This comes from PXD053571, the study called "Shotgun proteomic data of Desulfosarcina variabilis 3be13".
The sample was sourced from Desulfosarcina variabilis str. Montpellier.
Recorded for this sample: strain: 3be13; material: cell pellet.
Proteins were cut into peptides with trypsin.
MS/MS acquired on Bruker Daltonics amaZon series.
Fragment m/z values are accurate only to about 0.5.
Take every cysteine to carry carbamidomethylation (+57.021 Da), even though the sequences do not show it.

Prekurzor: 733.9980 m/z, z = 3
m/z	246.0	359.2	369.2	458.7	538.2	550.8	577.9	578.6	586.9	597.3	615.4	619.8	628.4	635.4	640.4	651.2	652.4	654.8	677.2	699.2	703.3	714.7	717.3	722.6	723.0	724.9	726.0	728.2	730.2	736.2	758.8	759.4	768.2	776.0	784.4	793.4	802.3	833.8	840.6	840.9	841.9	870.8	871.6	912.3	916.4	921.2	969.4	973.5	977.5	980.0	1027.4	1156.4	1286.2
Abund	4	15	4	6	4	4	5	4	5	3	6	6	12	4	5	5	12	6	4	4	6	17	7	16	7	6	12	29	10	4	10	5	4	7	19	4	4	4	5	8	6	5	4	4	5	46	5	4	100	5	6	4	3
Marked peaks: b2 at 246.0 | b3 at 359.2 | b5-NH3 at 615.4 | y17^3+ at 652.4 | y11^2+ at 654.8 | y7 at 768.2 | y14^2+ at 784.4 | b14^2+ at 802.3 | y15^2+ at 840.9 | b15^2+ at 870.8 | y16^2+ at 921.2 | y17^2+ at 977.5 | b10 at 1156.4
Possible peptides:
1) NMLCLSGDHQQFGDHPQSK as its M+1 isotope	0.80
2) NMLCLSGDHQQFGDHPQ(+0.98)SK	0.10
The 1 Da shift has two readings: isotope or deamidation.
Observed mass: 2198.972 Da (M+1 peak)